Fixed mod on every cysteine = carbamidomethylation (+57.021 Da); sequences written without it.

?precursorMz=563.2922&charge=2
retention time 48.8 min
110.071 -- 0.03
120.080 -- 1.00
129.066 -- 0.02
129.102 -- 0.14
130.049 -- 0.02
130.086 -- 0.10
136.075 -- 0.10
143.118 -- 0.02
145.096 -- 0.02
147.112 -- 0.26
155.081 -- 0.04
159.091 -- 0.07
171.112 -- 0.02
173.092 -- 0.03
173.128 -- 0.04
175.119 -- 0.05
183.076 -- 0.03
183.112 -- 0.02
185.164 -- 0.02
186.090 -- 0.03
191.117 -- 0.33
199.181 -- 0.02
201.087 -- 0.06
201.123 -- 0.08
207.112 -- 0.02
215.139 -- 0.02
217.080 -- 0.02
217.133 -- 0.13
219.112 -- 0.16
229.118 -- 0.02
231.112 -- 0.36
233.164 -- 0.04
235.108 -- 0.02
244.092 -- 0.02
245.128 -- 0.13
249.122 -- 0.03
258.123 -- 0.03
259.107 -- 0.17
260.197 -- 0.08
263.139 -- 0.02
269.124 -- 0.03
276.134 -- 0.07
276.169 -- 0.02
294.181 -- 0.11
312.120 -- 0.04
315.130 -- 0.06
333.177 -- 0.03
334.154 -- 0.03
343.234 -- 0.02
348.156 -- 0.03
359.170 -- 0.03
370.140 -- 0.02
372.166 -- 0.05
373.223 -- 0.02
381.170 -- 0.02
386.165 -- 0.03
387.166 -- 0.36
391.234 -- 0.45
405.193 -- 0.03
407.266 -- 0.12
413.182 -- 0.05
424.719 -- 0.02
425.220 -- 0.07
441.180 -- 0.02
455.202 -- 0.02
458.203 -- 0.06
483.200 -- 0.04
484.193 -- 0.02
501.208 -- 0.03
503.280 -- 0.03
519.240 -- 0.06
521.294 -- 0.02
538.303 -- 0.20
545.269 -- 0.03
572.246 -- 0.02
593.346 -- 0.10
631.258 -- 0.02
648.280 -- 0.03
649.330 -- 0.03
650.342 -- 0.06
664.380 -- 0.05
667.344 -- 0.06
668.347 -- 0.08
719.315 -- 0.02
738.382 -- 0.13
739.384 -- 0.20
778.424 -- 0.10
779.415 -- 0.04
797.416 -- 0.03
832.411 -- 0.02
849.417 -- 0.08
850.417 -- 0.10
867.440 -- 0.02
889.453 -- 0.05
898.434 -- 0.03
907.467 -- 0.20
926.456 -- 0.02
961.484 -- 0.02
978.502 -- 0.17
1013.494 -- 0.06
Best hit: FAENAWFIK
P(correct): 0.99
Mods: none; Chemical formula: C56H76N12O13; Theoretical neutral mass: 1124.5655 Da; Precursor error: +3.9 ppm; Explained intensity: 41%; Observed mass: 1124.570 Da
Peaks accounted for: 120.080 = imm. F; 129.102 = y1-H2O; 130.086 = y1-NH3; 147.112 = y1; 159.091 = imm. W; 191.117 = a2; 219.112 = b2; 260.197 = y2; 315.130 = internal AEN; 348.156 = b3; 372.166 = internal NAW; 386.165 = internal AENA; 405.193 = internal AWF; 407.266 = y3; 501.208 = internal ENAW; 593.346 = y4; 664.380 = y5; 719.315 = b6; 778.424 = y6; 889.453 = y7-H2O; 907.467 = y7; 961.484 = y8-NH3; 978.502 = y8

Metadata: Sample conditions: organism: Dichocoenia stokesii; material: coral nubbin (tissue with skeleton). Digested with trypsin. For these measurements the instrument was Orbitrap Fusion Lumos.